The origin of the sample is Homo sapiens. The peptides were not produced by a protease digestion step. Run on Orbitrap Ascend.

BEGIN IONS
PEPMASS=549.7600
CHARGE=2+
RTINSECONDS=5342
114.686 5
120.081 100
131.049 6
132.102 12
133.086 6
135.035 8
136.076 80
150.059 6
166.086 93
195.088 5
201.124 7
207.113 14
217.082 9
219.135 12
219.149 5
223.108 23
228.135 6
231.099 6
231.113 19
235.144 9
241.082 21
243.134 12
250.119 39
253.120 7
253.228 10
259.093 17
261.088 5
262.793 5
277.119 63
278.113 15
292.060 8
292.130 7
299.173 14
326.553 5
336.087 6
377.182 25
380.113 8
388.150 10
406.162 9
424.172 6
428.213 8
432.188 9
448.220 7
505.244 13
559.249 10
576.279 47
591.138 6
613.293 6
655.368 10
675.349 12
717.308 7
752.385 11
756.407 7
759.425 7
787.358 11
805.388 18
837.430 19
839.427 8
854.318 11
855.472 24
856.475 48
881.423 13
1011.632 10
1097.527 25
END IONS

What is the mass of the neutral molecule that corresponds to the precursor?
Taking the proton mass 1.00728 off the m/z and then multiplying by 2 gives 1097.505 Da.

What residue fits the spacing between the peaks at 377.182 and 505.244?
A gap of 128.062 fits glutamine (Q), residue mass 128.059.

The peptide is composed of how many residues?
9 amino acid residues.

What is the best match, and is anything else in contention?
- NYVQAVEEF | secure

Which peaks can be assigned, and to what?
Imm-F = 120.081 | y1 = 166.086 | Imm-Y = 136.076 | y2-H2O = 277.119 | b5 = 576.279 | a2 = 250.119 | b3 = 377.182 | internal EE-H2O = 241.082 | internal EE = 259.093 | b2 = 278.113 | internal VQA = 299.173 | b4 = 505.244 | b6 = 675.349 | b7-NH3 = 787.358 | b5-NH3 = 559.249 | y3-H2O = 406.162 | internal QAVE = 428.213 | internal EE-CO = 231.099 | y3 = 424.172 | internal VQ = 228.135 | b2-NH3 = 261.088

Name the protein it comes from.
Nuclear autoantigenic sperm protein (NASP, P49321), residues 557 to 565.

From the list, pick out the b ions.
b2, b3, b4, b5 and b6.

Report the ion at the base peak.
The signal at m/z 120.081 is annotated Imm-F: the immonium ion of phenylalanine.